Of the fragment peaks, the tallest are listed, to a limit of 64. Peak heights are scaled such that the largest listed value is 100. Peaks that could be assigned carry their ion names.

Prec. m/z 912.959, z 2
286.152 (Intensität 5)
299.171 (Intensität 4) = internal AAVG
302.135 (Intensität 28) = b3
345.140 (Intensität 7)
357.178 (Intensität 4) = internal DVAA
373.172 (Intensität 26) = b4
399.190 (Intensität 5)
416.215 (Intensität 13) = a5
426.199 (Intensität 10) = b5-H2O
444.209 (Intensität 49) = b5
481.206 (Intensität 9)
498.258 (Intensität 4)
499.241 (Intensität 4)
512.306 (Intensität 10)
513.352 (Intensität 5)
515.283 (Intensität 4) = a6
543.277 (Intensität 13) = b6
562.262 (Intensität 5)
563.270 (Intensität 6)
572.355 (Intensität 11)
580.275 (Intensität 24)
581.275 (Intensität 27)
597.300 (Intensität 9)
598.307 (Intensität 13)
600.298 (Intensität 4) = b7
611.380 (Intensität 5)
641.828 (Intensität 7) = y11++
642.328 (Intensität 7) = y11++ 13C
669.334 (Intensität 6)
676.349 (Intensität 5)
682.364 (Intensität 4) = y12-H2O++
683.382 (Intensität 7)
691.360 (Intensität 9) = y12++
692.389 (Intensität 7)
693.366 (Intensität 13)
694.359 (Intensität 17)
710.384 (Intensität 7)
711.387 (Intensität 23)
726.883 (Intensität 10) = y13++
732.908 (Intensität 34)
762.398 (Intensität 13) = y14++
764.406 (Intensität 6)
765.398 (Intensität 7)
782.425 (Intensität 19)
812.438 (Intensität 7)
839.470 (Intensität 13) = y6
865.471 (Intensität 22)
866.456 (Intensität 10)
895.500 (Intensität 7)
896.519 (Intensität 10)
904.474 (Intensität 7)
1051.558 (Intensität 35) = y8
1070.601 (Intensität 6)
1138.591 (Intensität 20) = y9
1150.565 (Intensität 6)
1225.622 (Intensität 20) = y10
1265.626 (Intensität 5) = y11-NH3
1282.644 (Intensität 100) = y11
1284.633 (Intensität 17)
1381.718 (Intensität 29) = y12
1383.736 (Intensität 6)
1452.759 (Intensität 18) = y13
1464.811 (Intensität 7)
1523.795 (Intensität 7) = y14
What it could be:
  SDVAAVGSSPDFEFLKR (prob. 99%)
Mods: none; Molecular formula: C81H125N21O27; Bonds covered: 8 of 16; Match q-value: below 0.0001; Protein's organism: Myxococcus xanthus; Stretches of unproven order: S1-V3, P10-D11, F12-R17

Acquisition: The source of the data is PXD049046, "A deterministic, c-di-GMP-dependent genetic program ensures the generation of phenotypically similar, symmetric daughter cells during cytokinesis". In terms of species, the sample is from Myxococcus xanthus. Proteins were proteolysed with trypsin. Note that the data were acquired on Orbitrap Exploris 480 with HCD fragmentation.